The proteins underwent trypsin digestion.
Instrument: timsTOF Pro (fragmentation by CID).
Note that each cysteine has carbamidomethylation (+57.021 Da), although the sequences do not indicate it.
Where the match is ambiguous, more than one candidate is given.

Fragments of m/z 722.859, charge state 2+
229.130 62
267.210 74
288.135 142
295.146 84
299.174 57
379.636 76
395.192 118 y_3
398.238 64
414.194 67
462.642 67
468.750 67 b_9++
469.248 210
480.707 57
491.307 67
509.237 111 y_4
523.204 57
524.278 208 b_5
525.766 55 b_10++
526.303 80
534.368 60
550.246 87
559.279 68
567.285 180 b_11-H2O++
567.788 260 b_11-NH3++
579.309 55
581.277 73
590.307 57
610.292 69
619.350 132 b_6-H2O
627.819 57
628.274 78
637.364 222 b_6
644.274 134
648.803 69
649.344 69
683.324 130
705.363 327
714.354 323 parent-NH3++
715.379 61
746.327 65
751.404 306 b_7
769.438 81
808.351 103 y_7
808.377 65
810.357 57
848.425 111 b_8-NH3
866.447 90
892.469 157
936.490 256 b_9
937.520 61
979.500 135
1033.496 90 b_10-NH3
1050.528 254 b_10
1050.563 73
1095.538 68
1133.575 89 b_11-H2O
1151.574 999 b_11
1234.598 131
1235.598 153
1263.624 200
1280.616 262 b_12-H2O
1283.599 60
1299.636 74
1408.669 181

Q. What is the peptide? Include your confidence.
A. THTIAINNANTFQ
Est. probability: 0.99

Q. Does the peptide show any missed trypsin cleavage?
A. Missed cleavages: none.

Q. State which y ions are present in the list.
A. y3, y4 and y7.

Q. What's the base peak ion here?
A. m/z 1151.574 is b_11: the first 11 residues (THTIAINNANT), charge 1+.